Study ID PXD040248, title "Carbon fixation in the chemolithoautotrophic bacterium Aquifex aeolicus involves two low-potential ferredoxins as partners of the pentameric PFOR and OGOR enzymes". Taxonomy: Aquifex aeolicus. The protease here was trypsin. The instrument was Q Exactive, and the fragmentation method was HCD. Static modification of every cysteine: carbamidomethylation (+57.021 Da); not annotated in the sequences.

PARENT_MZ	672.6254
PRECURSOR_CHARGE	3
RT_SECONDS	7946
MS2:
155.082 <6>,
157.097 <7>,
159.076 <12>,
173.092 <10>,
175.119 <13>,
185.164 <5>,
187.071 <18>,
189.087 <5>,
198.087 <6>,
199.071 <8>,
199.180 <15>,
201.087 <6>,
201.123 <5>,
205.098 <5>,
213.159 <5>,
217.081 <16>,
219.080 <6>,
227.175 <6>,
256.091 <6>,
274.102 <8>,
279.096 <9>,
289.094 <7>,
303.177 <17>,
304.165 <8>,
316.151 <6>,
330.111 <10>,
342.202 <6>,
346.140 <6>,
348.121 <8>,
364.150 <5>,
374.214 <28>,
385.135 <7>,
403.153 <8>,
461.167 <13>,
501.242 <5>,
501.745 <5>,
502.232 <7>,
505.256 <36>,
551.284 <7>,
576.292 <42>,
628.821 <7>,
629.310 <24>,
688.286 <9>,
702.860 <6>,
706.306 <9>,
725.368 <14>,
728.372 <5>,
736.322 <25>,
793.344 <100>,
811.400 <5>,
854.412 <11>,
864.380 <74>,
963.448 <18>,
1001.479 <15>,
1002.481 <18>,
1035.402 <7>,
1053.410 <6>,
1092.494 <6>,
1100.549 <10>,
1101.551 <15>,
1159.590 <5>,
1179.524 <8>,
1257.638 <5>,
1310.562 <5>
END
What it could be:
1) GESEFGVMSEVAGCAMAGAR | 99%
PTMs: only the fixed ones
Elemental formula: C81H130N24O30S3
Theoretical neutral mass: 2014.8547 Da
Bonds covered: 14 of 19
Source protein: Ferredoxin oxidoreductase alpha subunit (forA1, O67254)
Position in protein: 84-103
Organism: Aquifex aeolicus
Assignments: y1+ 175.119 | y3+ 303.177 | y4+ 374.214 | y5+ 505.256 | y6+ 576.292 | y7+ 736.322 | y8+ 793.344 | y9+ 864.380 | y10+ 963.448 | y11+ 1092.494 | y12+ 1179.524 | y13+ 1310.562 | b2+ 187.071 | b3+ 274.102 | b7+ 706.306 | b10+ 1053.410 | b3-H2O+ 256.091 | b4-H2O+ 385.135 | b7-H2O+ 688.286 | b10-H2O+ 1035.402 | a2+ 159.076 | int. GV 157.097 | int. ES-CO 189.087 | int. ES-H2O 199.071 | int. FG 205.098 | int. ES 217.081 | int. MS 219.080 | int. AGC 289.094 | int. FGV 304.165 | int. SEV 316.151 | int. MSE-H2O 330.111 | int. MSE 348.121
Another precursor seems to contribute: EAYDMFGVVFEGHENLR/3 at m/z 671.64, with b2+ 201.087 | b3+ 364.150 | y6+ 725.368 | y7+ 854.412 | y8+ 1001.479 | y9+ 1100.549